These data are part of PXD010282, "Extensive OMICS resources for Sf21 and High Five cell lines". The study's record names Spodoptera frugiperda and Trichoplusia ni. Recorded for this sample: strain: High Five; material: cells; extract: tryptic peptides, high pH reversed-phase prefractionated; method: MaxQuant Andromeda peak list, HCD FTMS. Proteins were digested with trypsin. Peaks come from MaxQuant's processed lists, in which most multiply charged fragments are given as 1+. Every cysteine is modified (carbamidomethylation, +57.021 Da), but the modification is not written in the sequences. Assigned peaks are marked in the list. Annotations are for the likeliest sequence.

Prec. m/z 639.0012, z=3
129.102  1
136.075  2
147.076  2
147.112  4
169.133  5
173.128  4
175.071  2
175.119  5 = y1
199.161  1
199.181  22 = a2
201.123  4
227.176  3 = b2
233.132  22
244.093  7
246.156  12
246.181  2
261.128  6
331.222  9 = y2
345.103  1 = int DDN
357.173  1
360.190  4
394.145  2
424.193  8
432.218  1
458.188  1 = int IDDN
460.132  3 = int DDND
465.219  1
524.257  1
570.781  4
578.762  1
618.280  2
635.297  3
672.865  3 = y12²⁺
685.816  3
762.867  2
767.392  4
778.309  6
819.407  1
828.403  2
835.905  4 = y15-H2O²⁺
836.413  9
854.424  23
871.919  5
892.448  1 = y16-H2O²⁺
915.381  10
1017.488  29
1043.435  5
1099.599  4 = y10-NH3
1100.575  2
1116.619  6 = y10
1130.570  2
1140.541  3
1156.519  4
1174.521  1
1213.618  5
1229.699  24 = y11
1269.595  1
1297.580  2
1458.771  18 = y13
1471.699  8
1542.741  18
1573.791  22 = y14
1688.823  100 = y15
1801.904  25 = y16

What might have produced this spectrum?
  IIDDNDIGTTNILADRR: 0.99